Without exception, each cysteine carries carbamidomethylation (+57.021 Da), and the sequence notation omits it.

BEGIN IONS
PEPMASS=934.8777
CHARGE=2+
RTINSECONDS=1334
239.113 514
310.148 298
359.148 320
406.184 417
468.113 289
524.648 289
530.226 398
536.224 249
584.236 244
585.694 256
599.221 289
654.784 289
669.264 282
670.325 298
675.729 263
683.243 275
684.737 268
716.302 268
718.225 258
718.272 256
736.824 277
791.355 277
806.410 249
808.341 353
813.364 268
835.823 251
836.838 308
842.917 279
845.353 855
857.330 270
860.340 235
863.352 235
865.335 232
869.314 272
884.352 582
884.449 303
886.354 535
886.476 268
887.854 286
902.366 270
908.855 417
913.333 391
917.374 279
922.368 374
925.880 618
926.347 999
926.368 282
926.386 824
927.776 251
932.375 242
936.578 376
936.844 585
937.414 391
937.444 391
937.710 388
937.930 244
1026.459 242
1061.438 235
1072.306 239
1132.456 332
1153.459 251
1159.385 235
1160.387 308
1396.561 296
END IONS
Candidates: {"THAYGWESEAAMECAR": 0.99}
Modifications: only the fixed ones | Elemental formula: C78H113N23O27S2 | Explained intensity: 31% | Bonds covered: 11 of 15 | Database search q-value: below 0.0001 | Order not shown by the fragments: A11-E13, C14-R16
Fragment annotation: 406.184 [y3], 808.341 [y7], 1153.459 [y10], 1396.561 [y12], 884.352 [y15++], 239.113 [b2], 310.148 [b3], 530.226 [b5], 716.302 [b6], 845.353 [b7], 932.375 [b8], 1061.438 [b9], 1132.456 [b10], 925.880 [precursor-H2O++], 926.368 [precursor-NH3++], 926.386 [precursor-H2O++ isotope]

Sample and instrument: The proteins had been digested by trypsin. Acquired on timsTOF Pro.